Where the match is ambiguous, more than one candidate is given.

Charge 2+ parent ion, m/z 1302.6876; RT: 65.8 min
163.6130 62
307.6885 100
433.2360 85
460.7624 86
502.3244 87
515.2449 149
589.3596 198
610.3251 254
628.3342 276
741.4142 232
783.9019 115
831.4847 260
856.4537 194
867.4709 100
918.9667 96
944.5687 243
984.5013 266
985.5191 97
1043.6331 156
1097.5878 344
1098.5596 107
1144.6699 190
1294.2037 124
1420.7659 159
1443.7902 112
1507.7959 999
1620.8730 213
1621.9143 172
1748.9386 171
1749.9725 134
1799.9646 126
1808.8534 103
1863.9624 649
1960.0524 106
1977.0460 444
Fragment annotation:
502.3244 y4
515.2449 b5
589.3596 y5
610.3251 b6-H2O
628.3342 b6
741.4142 b7
831.4847 y7
856.4537 b8
944.5687 y8
984.5013 b9
1043.6331 y9
1097.5878 b10
1420.7659 y12
1443.7902 y13-CH4SO
1507.7959 y13
1620.8730 y14
1748.9386 y15
1799.9646 y16-CH4SO
1863.9624 y16
1977.0460 y17
Top candidate: ADVQTLLDQISEM(ox)TVIELSELLK (99%)
Calculated mass: 2603.3616 Da
Mass error: -0.3 ppm
Matched intensity: 77%
Bonds covered: 12 of 22
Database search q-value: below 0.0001
Source protein: Large ribosomal subunit protein bL12 (rplL, A0A0D8FXJ3)
Protein positions: 2-24
Order taken from the database: A1-T5, E12-T14, E17-L18, E20-K23

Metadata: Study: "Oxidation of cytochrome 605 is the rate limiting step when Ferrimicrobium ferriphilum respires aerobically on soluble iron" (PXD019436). Organism: Ferrimicrobium acidiphilum DSM 19497. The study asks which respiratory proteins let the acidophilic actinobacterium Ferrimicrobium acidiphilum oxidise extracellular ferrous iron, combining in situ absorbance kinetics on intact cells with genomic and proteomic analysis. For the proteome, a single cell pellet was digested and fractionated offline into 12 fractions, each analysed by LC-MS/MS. The sample: strain: DSM 19497; material: cells. Proteins were digested with trypsin. Acquisition details: instrument Orbitrap Fusion, fragmentation HCD.